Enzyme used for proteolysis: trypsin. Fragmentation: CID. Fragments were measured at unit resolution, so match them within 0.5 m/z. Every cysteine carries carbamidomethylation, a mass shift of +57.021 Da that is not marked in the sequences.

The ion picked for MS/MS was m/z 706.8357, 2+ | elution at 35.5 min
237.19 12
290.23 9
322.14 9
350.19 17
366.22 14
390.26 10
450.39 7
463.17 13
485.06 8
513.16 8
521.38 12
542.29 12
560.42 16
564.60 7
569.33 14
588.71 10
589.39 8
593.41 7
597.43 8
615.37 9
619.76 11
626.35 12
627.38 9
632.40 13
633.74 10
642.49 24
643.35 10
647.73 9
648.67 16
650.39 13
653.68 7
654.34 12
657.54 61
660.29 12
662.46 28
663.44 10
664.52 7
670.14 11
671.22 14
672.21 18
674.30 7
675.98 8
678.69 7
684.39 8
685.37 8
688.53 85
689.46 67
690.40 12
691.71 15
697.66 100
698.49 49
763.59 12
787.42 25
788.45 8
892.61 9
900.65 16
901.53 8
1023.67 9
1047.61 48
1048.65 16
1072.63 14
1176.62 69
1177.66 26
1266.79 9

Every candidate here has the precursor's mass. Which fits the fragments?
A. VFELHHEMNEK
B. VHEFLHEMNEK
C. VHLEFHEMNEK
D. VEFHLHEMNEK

Best fit: B
b and y ion matches: 13 for A, 20 for B, 16 for C and 15 for D.

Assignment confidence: very high
Peak identities:
ion	m/z
b2	237.19
b3	366.22
y3	390.26
y4	521.38
b9 2+	569.33
b5	626.35
y5-H2O	632.40
y5	650.39
y10 2+	657.54
prec-H2O 2+	697.66
b6	763.59
y6	787.42
y6 M+1	788.45
b7	892.61
y7	900.65
y7 M+1	901.53
b8	1023.67
y8	1047.61
y8 M+1	1048.65
y9	1176.62
y9 M+1	1177.66